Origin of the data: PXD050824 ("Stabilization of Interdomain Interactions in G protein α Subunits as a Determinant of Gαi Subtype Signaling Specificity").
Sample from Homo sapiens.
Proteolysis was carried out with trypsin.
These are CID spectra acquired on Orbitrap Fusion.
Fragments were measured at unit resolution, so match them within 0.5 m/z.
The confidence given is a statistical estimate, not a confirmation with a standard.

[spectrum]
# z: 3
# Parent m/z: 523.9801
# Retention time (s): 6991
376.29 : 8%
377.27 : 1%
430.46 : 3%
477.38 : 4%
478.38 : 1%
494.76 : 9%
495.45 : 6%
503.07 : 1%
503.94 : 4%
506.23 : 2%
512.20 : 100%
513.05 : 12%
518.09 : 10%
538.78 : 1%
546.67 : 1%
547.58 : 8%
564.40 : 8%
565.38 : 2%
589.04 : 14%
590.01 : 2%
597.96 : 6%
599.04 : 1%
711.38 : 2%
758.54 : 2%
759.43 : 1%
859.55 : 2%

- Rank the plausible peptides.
  [TMT6plex]-SQSLLTFSTK[TMT6plex] (confidence 0.99)

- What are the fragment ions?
  m/z 376.29: y1
m/z 377.27: y1 M+1
m/z 430.46: b6 2+
m/z 477.38: y2
m/z 478.38: y2 M+1
m/z 494.76: b7-H2O 2+
m/z 503.94: b7 2+
m/z 518.09: parent-H2O 3+
m/z 547.58: b8 2+
m/z 564.40: y3
m/z 565.38: y3 M+1
m/z 589.04: b9-H2O 2+
m/z 597.96: b9 2+
m/z 758.54: b5
m/z 759.43: b5 M+1
m/z 859.55: b6

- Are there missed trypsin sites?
  It has none.

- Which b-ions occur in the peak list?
  b5, b6, b7, b8 and b9.